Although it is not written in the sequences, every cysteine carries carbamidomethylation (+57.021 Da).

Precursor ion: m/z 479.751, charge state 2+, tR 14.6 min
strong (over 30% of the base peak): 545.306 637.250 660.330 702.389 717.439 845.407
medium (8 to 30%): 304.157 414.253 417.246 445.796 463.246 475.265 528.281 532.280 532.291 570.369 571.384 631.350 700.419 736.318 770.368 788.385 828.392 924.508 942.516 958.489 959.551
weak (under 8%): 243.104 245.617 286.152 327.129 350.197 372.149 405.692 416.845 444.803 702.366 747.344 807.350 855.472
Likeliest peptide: LGQDQIER
Confidence: 0.99
Elemental formula: C39H67N13O15
Calculated monoisotopic mass: 957.4880 Da
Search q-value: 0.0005
Protein: Phosphohydrolase, Icc family (CCNA_01216, A0A0H3C7L2)
Residues: 158-165
Measured neutral mass: 957.487 Da
Stretches of unproven order: E7-R8
Identified fragments: 286.152 (y2-H2O); 304.157 (y2); 372.149 (QDQ internal); 417.246 (y3); 528.281 (y4-NH3); 545.306 (y4); 660.330 (y5); 770.368 (y6-H2O); 788.385 (y6); 828.392 (y7-NH3); 845.407 (y7); 958.489 (prec)

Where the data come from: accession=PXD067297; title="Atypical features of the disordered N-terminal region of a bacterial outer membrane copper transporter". Derived from Caulobacter vibrioides NA1000. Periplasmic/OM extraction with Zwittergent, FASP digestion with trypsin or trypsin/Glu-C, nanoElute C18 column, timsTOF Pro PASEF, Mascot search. Sample conditions: strain: NA1000; medium: PYE. Enzyme used for proteolysis: trypsin. The instrument in this experiment was timsTOF Pro.